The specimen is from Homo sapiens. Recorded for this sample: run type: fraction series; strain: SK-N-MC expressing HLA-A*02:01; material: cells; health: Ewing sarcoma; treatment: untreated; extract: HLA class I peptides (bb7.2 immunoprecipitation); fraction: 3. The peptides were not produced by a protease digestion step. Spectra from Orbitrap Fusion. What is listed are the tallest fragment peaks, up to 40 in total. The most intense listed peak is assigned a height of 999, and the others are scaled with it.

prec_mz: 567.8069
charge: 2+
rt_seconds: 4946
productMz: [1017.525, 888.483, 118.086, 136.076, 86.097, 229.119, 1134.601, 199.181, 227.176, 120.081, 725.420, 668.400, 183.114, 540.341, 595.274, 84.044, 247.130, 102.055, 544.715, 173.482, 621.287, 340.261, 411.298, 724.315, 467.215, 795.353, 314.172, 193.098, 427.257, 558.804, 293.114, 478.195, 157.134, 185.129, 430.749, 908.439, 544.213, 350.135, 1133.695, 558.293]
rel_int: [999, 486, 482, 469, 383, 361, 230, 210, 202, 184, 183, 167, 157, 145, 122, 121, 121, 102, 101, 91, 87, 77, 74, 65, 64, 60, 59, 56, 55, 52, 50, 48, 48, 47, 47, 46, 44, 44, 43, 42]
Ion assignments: 118.086 [y1], 247.130 [y2], 467.215 [y4], 595.274 [y5], 724.315 [y6], 795.353 [y7], 908.439 [y8], 227.176 [b2], 340.261 [b3], 411.298 [b4], 540.341 [b5], 668.400 [b6], 725.420 [b7], 888.483 [b8], 1017.525 [b9], 229.119 [y2-H2O], 199.181 [a2], 558.804 [parent-H2O^2], 1134.601 [parent], 157.134 [LA-CO internal], 185.129 [LA internal], 293.114 [YE internal], 314.172 [LAE internal], 350.135 [GYE internal], 427.257 [LLAE internal], 478.195 [EQGY internal], 84.044 [imm E-H2O], 86.097 [imm L/I], 102.055 [imm E], 136.076 [imm Y]
Potential peptides:
#1 LLLAEQGYEV, 0.99
Theoretical neutral mass: 1133.5968 Da; Precursor error: +2.1 ppm; Share of listed intensity explained: 87%; Backbone bonds with an ion: 8 of 9; Source protein: Protein sel-1 homolog 1 (SEL1L, Q9UBV2); Location: 579-588; Observed mass: 1133.599 Da; Order taken from the database: none